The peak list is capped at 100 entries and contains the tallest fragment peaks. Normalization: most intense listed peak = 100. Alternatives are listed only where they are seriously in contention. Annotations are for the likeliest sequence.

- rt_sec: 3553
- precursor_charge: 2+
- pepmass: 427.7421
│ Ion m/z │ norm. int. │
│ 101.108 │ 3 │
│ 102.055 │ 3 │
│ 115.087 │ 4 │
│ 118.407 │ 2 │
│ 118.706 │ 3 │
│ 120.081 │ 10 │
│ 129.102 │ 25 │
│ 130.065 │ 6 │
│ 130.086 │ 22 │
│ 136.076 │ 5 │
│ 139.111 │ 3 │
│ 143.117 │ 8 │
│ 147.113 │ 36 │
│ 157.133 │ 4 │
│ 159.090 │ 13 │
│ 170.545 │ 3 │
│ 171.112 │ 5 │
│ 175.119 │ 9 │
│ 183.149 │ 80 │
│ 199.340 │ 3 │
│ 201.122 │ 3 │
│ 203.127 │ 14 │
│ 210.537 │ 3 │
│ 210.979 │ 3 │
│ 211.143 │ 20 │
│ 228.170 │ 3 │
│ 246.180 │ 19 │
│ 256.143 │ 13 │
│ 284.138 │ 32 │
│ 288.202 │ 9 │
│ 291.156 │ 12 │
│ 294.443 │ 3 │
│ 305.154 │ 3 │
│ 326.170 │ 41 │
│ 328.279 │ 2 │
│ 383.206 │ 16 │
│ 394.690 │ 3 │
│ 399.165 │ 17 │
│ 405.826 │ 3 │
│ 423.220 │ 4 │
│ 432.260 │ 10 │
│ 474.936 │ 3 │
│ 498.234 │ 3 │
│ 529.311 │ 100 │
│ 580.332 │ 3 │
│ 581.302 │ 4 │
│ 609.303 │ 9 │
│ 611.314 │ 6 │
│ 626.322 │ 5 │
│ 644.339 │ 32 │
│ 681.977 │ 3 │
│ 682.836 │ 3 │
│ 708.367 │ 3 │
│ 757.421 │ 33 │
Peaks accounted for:
| m/z | ion |
|---|---|
| 529.311 | y4 |
| 183.149 | a2 |
| 326.170 | b3 |
| 147.113 | y1 |
| 757.421 | y6 |
| 284.138 | int PW |
| 644.339 | y5 |
| 129.102 | y1-H2O |
| 130.086 | y1-NH3 |
| 211.143 | b2 |
| 246.180 | y2 |
| 399.165 | int DPW |
| 383.206 | int PWV |
| 159.090 | imm. W |
| 256.143 | int PW-CO |
| 432.260 | y3 |
| 609.303 | b5 |
| 626.322 | y5-H2O |
| 581.302 | a5 |
| 423.220 | b4 |
| 708.367 | b6 |
| 228.170 | y2-H2O |
| 498.234 | int DPWV |
| 101.108 | imm. K |
Candidates:
1) PLDPWVK, probability 0.99
Modified residues: none | Monoisotopic mass: 853.4698 Da | Precursor mass error: -0.2 ppm | Matched intensity: 79% | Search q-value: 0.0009 | Order taken from the database: none

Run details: Derived from Marchantia polymorpha. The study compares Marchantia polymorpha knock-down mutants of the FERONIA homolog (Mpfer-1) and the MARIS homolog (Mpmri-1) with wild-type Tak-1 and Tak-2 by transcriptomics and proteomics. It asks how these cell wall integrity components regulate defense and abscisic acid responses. Conditions of this sample: run type: fraction series; material: thallus with rhizoids; pooled conditions: Tak-1, Tak-2, Mpfer-1, Mpmri-1; extract: strong cation exchange fractionation; fraction: SCX fraction 6. The proteins underwent trypsin digestion. Instrument used: Q Exactive Plus. Fragmentation used: HCD.